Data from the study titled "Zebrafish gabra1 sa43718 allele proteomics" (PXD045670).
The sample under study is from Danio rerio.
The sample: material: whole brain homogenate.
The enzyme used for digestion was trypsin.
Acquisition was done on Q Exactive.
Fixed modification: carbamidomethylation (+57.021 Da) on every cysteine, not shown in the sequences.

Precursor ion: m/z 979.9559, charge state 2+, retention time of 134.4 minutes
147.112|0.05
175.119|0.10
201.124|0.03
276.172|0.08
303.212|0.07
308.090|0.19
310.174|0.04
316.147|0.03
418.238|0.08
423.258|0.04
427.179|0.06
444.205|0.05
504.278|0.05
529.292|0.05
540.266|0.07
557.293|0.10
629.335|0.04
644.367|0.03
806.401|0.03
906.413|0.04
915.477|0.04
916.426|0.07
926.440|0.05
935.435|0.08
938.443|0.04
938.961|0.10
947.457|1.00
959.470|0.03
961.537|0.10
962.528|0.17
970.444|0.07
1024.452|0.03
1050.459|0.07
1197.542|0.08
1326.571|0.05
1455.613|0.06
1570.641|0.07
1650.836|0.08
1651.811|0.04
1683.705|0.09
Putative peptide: FKLDEEFDETTADDRK - 0.99
Mods: none
Error: +3.4 ppm
Matched intensity: 21%
Bonds covered: 11 of 15
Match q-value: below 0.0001
From protein: Adipocyte fatty acid-binding protein (fabp4b, Q503X5)
Protein positions: 66-81
Protein's organism: Danio rerio
Observed mass: 1957.897 Da
Assigned peaks:
y1	147.112
y2	303.212
y3	418.238
y7	806.401
y8	935.435
y9	1050.459
y11	1326.571
y12	1455.613
y13	1570.641
y15++	906.413
b2	276.172
b4	504.278
b8	1024.452